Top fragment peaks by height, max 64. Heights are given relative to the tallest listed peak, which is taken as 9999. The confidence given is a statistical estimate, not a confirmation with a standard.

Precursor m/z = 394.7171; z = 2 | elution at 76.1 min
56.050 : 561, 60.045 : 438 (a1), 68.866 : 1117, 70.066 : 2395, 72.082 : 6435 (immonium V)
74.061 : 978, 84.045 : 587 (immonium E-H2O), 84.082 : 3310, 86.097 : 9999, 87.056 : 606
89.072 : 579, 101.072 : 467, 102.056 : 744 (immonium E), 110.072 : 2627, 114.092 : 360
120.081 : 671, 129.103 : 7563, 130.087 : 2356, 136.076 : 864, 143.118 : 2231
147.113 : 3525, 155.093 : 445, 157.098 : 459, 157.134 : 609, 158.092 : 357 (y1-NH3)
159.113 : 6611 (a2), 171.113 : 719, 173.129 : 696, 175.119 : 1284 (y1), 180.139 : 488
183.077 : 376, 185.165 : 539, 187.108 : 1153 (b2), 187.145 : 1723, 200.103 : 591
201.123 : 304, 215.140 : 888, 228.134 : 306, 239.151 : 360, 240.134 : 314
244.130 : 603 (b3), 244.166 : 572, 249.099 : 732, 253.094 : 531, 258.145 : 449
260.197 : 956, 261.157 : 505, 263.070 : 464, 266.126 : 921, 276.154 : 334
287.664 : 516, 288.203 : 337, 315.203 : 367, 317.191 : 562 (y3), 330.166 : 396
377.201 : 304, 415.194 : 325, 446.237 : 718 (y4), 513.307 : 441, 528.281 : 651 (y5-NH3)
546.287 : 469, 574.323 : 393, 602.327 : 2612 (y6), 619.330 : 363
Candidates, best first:
1. SVGVEAAR [98%]
PTMs: none | Molecular formula: C32H57N11O12 | Theoretical neutral mass: 787.4188 Da | Explained intensity: 28% | Cleavages seen: 5 of 7 | Source protein: Glucose-6-phosphate isomerase (gpia, A0A8M1PDD1) | Taxon: Danio rerio | Residues whose order the peaks leave open: S1-V2

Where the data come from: The sample was obtained from Danio rerio. Experimental condition: material: whole brain homogenate. Peptides were generated by digestion with trypsin. The instrument used was Q Exactive.